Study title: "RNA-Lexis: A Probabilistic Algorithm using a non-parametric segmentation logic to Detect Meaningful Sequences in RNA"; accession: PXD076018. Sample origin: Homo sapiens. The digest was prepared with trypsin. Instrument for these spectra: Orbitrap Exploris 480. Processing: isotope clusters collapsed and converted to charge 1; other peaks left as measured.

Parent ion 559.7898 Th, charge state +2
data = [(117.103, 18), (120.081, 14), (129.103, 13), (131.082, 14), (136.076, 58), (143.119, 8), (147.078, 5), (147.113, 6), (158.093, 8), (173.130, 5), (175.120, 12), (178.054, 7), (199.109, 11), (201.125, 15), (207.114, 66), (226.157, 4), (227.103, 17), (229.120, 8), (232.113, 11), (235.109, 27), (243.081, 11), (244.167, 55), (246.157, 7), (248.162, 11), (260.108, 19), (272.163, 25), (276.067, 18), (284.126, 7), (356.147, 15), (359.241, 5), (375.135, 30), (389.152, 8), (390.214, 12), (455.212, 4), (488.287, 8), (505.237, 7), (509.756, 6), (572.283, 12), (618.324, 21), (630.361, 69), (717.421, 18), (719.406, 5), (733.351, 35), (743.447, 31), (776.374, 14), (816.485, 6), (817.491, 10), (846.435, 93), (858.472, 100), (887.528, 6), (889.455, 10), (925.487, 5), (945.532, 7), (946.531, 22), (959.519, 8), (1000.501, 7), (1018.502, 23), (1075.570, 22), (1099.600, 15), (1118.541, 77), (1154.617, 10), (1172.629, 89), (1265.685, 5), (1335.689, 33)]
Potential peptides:
#1 VC(+57.02)DIAAELAR via the M+1 peak (90%)
#2 KSGSEMRPAR (5%)
Cleavages seen: 8 of 9
Measured neutral mass: 1117.565 Da (M+1 peak)
Order not shown by the fragments: none
Assignments (best match): y1 at 175.120, y2 at 246.157, y3 at 359.241, y4 at 488.287, y6 at 630.361, y7 at 743.447, y8 at 858.472, y9 at 1018.502, y9(2+) at 509.756, b2 at 260.108, b3 at 375.135, y1-NH3 at 158.093, y9-H2O at 1000.501, a2 at 232.113, int. C(+57.02)DI at 389.152